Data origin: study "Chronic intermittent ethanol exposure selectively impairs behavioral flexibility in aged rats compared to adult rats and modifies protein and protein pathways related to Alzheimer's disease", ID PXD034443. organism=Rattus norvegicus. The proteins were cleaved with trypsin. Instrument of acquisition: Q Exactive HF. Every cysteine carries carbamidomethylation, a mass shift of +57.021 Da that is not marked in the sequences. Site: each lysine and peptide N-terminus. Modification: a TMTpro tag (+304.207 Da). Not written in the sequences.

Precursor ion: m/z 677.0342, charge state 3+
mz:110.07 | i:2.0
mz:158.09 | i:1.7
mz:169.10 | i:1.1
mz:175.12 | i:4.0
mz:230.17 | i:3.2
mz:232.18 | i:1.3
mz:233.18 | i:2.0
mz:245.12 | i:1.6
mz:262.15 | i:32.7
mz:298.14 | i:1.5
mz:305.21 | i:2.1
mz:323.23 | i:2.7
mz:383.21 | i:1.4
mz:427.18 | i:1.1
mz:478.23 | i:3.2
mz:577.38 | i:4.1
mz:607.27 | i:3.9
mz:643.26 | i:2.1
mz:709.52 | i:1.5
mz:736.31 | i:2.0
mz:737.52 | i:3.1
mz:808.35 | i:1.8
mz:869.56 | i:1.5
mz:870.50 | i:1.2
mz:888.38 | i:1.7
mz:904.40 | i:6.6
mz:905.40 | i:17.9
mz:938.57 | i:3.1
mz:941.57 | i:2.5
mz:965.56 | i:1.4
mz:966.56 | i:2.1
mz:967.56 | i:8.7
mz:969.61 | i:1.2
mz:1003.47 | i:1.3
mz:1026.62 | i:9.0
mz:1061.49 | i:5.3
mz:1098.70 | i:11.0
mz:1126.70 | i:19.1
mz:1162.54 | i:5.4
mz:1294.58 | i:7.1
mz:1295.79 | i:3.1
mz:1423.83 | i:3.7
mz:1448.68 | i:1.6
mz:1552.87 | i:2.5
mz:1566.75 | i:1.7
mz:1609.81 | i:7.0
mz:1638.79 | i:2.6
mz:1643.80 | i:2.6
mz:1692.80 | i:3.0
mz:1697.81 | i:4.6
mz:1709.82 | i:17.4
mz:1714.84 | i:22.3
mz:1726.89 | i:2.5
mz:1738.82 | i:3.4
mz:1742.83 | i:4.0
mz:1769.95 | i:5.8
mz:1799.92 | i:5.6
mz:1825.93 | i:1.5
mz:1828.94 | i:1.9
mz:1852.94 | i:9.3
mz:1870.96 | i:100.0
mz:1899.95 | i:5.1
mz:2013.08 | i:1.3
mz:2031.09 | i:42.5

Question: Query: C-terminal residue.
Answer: The residue is arginine (R).

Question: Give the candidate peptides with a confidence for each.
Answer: KMTGVPAEETDSR (confident, 99%)

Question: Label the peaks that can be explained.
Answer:
y(2)+: 262.15
b(4)+: 1026.62
y(8)+: 904.40
y(1)+: 175.12
y(5)+: 607.27
y(4)+: 478.23
b(1)+: 737.52
tag ion: 305.21
y(6)+: 736.31
y(1)-NH3+: 158.09
y(2)-NH3+: 245.12
a(1)+: 709.52
y(9)+: 1003.47
b(3)+: 969.61